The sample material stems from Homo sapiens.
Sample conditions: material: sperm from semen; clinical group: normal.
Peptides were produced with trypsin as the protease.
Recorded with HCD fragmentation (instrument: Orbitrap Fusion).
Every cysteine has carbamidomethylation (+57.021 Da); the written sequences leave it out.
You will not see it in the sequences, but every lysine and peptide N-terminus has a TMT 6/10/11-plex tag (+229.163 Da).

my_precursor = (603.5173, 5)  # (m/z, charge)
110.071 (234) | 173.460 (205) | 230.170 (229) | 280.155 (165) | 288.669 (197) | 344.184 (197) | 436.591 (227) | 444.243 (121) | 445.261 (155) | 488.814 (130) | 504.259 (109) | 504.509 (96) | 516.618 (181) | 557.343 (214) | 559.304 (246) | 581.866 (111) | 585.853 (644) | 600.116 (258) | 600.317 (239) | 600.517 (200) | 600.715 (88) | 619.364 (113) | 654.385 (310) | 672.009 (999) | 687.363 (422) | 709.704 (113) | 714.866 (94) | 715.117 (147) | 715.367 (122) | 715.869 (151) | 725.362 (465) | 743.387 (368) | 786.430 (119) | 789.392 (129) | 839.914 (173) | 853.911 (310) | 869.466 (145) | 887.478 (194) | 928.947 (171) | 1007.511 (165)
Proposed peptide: SQNQVTIPSQDQEHGHKENK with a sodium ion in place of a proton (+21.982 Da); the site is not settled
How sure: 90%
Organism: Homo sapiens | Precursor neutral mass: 3012.550 Da
Identified fragments:
110.071 (234) imm H | 173.460 (205) unassigned | 230.170 (229) tag ion | 280.155 (165) unassigned | 288.669 (197) unassigned | 344.184 (197) unassigned | 436.591 (227) y7^3 | 444.243 (121) unassigned | 445.261 (155) b2 | 488.814 (130) y4^2 | 504.259 (109) unassigned | 504.509 (96) unassigned | 516.618 (181) unassigned | 557.343 (214) y5^2 | 559.304 (246) b3 | 581.866 (111) unassigned | 585.853 (644) y6^2 | 600.116 (258) precursor-NH3^5 | 600.317 (239) precursor-NH3^5 M+1 | 600.517 (200) precursor-NH3^5 M+2 | 600.715 (88) precursor-NH3^5 M+3 | 619.364 (113) y3 | 654.385 (310) y7^2 | 672.009 (999) y13^3 | 687.363 (422) b4 | 709.704 (113) y14^3 | 714.866 (94) unassigned | 715.117 (147) unassigned | 715.367 (122) unassigned | 715.869 (151) unassigned | 725.362 (465) unassigned | 743.387 (368) y15^3 | 786.430 (119) b5 | 789.392 (129) unassigned | 839.914 (173) unassigned | 853.911 (310) unassigned | 869.466 (145) b6-H2O | 887.478 (194) b6 | 928.947 (171) unassigned | 1007.511 (165) y13^2